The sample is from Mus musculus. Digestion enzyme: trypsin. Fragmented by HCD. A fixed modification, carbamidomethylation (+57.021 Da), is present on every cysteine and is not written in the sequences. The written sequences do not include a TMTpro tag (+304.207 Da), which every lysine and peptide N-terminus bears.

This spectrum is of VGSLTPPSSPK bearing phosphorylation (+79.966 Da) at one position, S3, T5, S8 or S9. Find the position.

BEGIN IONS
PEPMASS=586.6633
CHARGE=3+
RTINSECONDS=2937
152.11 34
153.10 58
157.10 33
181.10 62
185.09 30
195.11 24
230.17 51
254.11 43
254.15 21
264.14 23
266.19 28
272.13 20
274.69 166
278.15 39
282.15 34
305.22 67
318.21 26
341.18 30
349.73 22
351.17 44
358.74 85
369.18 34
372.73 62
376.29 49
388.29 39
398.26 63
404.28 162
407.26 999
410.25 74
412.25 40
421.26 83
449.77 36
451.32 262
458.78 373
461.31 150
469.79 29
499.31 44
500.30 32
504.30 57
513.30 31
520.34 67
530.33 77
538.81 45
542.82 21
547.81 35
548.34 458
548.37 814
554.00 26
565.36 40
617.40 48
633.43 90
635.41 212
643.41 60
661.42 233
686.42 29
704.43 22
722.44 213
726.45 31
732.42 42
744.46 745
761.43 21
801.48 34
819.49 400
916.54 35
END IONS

Compatible with b3 at 548.34 and b4 at 661.42: T5. Not compatible: S3. y6^2 at 458.78, y4 at 722.44 and y5 at 819.49 will fit T5 but will not fit S8. Fits T5, not S9: y6^2 at 458.78, y4 at 722.44 and y5 at 819.49. Site: T5. Peptide: VGSLT[Phospho]PPSSPK.

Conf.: 0.99
Peak annotations: 157.10 internal PS-CO, 185.09 internal PS, 195.11 internal PP, 254.11 internal PSS-H2O, 264.14 internal PPS-H2O, 272.13 internal PSS, 274.69 y2^2, 282.15 internal PPS, 305.22 whole tag, 318.21 y3^2, 369.18 internal PPSS, 376.29 a1, 404.28 b1, 410.25 y5^2, 449.77 y6-H2O^2, 451.32 y1, 458.78 y6^2, 461.31 b2, 500.30 y7-H3PO4^2, 520.34 a3, 530.33 b3-H2O, 548.34 b3, 548.37 y2, 554.00 parent-H3PO4^3, 617.40 y3-H2O, 633.43 a4, 635.41 y3, 643.41 b4-H2O, 661.42 b4, 704.43 y4-H2O, 722.44 y4, 744.46 b5-H3PO4, 801.48 y5-H2O, 819.49 y5, 916.54 y6